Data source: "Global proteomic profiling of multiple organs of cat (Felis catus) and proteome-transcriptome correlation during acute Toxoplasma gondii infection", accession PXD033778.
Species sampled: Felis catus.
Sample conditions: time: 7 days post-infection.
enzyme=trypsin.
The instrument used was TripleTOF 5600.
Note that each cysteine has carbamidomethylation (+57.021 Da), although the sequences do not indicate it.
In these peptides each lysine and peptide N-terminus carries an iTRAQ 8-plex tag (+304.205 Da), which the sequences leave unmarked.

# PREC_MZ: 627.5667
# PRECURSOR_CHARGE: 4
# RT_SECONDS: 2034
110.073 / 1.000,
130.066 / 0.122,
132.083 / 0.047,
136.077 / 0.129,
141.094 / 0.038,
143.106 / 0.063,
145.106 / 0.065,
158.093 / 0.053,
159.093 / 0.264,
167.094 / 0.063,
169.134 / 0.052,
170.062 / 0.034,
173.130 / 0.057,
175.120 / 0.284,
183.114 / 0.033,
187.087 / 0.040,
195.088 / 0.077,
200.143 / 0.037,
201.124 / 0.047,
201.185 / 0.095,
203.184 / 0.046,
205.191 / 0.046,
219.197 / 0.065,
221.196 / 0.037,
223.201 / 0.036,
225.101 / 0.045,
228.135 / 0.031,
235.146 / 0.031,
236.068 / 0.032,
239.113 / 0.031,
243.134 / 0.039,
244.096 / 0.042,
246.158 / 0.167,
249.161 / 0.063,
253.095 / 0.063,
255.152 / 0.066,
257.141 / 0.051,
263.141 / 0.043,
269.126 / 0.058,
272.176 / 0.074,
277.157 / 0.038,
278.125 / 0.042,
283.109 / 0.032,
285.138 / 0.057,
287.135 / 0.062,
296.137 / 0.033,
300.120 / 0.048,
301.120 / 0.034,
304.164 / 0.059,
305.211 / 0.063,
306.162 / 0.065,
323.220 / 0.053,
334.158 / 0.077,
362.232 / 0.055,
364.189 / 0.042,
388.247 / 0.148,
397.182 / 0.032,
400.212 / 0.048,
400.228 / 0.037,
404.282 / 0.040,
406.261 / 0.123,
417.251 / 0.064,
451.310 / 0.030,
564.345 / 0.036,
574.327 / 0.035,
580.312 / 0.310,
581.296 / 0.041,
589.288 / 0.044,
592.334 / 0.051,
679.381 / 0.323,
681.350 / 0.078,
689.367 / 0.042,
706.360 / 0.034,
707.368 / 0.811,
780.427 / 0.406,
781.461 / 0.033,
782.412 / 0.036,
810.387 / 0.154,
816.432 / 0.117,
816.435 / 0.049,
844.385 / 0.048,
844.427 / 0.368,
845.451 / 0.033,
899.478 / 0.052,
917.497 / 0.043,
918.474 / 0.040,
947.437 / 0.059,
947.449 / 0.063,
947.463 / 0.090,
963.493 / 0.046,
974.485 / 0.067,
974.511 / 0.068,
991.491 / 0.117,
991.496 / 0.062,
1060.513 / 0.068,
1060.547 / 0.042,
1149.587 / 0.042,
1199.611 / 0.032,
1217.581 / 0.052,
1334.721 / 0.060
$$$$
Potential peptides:
- TWDHFWLNEGHTVYLER, 99%
Elemental formula: C110[13C]7H163N30[15N]O31
Calculated mass: 2506.2336 Da
Precursor mass error: +1.6 ppm
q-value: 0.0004
Species: Felis catus
Observed mass: 2506.238 Da
Peak assignments: 175.120 [y1+], 304.164 [y2+], 417.251 [y3+], 580.312 [y4+], 679.381 [y5+], 780.427 [y6+], 917.497 [y7+], 974.511 [y8+], 1217.581 [y10+], 406.261 [b1+], 592.334 [b2+], 707.368 [b3+], 844.427 [b4+], 991.496 [b5+], 589.288 [b6++], 158.093 [y1-NH3+], 287.135 [y2-NH3+], 400.212 [y3-NH3+], 899.478 [y7-H2O+], 574.327 [b2-H2O+], 689.367 [b3-H2O+], 564.345 [a2+], 816.432 [a4+], 167.094 [internal GH-CO], 173.130 [internal TV-CO], 183.114 [internal TV-H2O], 195.088 [internal GH], 201.124 [internal TV], 225.101 [internal DH-CO], 228.135 [internal LN], 235.146 [internal VY-CO], 239.113 [internal HT], 243.134 [internal LE], 244.096 [internal NE], 249.161 [internal YL-CO], 253.095 [internal DH], 257.141 [internal HF-CO], 263.141 [internal VY], 277.157 [internal YL], 278.125 [internal GHT-H2O], 285.138 [internal HF], 296.137 [internal GHT], 306.162 [internal FW-CO], 334.158 [internal FW], 364.189 [internal TVY], 110.073 [Imm-H], 136.077 [Imm-Y], 159.093 [Imm-W], 305.211 [whole tag]